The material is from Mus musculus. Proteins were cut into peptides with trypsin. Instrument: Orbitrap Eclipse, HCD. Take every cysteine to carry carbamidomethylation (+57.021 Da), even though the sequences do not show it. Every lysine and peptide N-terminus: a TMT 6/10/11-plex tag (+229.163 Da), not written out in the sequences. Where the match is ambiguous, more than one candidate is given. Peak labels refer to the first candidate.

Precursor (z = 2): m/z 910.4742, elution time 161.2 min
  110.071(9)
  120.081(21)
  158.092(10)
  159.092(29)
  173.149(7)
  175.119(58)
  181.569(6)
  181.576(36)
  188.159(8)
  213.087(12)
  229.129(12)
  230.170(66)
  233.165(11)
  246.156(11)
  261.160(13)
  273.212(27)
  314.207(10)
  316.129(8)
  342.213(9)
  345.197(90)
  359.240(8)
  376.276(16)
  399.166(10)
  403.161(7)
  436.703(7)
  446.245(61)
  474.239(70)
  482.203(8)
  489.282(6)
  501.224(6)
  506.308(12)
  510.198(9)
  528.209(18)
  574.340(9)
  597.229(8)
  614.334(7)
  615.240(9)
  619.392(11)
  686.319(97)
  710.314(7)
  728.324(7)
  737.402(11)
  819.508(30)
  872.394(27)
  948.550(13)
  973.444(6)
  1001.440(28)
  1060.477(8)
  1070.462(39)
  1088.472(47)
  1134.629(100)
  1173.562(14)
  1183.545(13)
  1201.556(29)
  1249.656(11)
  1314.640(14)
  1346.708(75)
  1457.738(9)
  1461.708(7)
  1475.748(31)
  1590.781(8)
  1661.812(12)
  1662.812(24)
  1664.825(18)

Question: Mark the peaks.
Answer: 175.119: y1 +R, 246.156: y2 +A, 359.240: y3 +L, 506.308: y4 +F, 619.392: y5 +I, 819.508: y7 +SL, 948.550: y8 +E, 1134.629: y9 +W, 1249.656: y10 +D, 1346.708: y11 +P, 1475.748: y12 +E, 345.197: b1 +D, 474.239: b2 +E, 686.319: b4 +PD, 872.394: b5 +W, 1001.440: b6 +E, 1088.472: b7 +S, 1201.556: b8 +L, 1314.640: b9 +I, 1461.708: b10 +F, 158.092: y1-NH3, 229.129: y2-NH3, 342.213: y3-NH3, 489.282: y4-NH3, 1457.738: y12-H2O, 1070.462: b7-H2O, 1183.545: b8-H2O, 446.245: a2, 973.444: a6, 1060.477: a7, 1173.562: a8, 213.087: int PD, 233.165: int IF-CO, 261.160: int IF, 314.207: int SLI, 316.129: int WE, 399.166: int PDW, 403.161: int WES, 528.209: int EPDW, 615.240: int PDWES, 728.324: int PDWESL, 120.081: immonium F, 159.092: immonium W, 230.170: intact tag

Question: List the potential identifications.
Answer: DEPDWESLIFLAR, probability 0.99

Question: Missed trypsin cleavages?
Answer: No site was missed.